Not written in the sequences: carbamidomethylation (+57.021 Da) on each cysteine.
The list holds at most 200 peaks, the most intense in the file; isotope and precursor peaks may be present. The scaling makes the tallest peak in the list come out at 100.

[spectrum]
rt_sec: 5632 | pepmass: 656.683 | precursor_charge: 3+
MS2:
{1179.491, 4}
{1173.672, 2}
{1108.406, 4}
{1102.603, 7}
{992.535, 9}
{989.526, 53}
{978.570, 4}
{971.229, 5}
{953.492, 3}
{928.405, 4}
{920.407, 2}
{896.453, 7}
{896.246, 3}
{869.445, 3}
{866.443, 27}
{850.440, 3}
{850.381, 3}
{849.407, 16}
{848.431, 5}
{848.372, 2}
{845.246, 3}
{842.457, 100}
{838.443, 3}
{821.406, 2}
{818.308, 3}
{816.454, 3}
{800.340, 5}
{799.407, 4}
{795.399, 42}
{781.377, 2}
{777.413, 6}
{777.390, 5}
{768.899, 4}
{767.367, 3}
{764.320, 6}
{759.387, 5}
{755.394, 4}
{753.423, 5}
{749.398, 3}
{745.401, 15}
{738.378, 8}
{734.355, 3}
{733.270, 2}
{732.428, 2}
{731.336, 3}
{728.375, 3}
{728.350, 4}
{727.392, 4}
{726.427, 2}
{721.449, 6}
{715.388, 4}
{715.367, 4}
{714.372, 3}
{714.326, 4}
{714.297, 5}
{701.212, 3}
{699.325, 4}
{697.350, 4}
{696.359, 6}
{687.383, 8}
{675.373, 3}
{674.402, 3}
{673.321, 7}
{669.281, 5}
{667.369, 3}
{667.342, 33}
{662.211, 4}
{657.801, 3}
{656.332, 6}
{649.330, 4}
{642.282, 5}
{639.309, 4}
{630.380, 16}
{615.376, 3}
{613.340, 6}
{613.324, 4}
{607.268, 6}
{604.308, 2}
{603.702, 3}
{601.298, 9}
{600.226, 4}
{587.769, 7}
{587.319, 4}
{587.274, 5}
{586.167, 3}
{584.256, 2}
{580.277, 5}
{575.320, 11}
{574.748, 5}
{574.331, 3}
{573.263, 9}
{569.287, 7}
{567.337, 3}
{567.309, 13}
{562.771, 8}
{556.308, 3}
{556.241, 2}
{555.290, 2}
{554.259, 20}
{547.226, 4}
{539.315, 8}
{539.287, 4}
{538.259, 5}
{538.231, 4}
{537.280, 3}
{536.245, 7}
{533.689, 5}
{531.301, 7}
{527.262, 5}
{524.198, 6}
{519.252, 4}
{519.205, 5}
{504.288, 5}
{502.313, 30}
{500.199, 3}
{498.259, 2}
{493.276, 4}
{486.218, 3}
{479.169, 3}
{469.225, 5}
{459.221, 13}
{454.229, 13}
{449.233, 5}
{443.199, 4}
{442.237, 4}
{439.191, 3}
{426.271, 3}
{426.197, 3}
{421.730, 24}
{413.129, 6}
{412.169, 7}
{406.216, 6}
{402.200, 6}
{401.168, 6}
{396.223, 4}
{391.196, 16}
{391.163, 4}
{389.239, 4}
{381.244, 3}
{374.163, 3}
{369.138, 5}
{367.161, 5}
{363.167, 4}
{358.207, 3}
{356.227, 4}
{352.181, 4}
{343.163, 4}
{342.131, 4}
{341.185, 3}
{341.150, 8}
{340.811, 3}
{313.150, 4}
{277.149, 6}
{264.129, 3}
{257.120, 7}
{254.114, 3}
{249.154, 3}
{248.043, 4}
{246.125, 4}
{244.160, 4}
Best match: QYVYLQALFPDQLLEK
Confidence: 99%
Elemental formula: C94H142N20O26; Monoisotopic mass: 1967.0404 Da; Explained intensity: 42%; Bond coverage: 10 of 15; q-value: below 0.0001; Protein: Complement C3-like (LOC116042833, A0A8C9X1I5); Neutral mass: 1967.027 Da; Stretches of unproven order: Q1-V3, Q12-L13, L14-K16
Assigned peaks: 389.24 -> y3, 630.38 -> y5, 745.40 -> y6, 842.46 -> y7, 421.73 -> y7^2, 989.53 -> y8, 1102.60 -> y9, 587.32 -> y10^2, 391.20 -> b3, 554.26 -> b4, 667.34 -> b5, 795.40 -> b6, 866.44 -> b7, 727.39 -> y6-H2O, 728.38 -> y6-NH3, 374.16 -> b3-NH3, 536.25 -> b4-H2O, 649.33 -> b5-H2O, 777.39 -> b6-H2O, 848.43 -> b7-H2O, 849.41 -> b7-NH3, 264.13 -> a2, 838.44 -> a7, 426.27 -> int LQAL, 454.23 -> int PDQL, 539.29 -> int YVYL, 567.31 -> int PDQLL

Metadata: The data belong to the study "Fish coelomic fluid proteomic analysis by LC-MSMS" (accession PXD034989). The enzyme used for digestion was trypsin. Measurements were performed with timsTOF Pro as the instrument.